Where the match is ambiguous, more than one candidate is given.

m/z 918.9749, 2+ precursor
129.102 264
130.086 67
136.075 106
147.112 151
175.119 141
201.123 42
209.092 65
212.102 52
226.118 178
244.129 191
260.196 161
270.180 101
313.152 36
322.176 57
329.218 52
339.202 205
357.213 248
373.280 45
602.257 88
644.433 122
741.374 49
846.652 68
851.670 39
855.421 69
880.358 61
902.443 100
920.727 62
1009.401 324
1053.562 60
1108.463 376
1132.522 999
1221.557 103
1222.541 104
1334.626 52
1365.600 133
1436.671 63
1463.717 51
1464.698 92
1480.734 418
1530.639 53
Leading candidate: DKLPNTDSNHNEVILK
Estimated confidence: 90%
Calculated monoisotopic mass: 1835.9377 Da
Bonds covered: 7 of 15
Residues whose order the peaks leave open: D1-K2, P4-D7, S8-E12
Interpreted peaks:
- y1, 147.11
- y2, 260.20
- y3, 373.28
- y9, 1053.56
- y13, 1480.73
- b2, 244.13
- b3, 357.21
- b12, 1365.60
- y1-H2O, 129.10
- y1-NH3, 130.09
- y13-NH3, 1463.72
- b2-H2O, 226.12
- b3-H2O, 339.20
- a3, 329.22
- int. PNT, 313.15

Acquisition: Sample source (organism): Schistosoma mansoni. Experimental condition: material: male posterior third (back end); time: adult, 45 days after mouse infection; sex: male. The proteins had been digested by trypsin.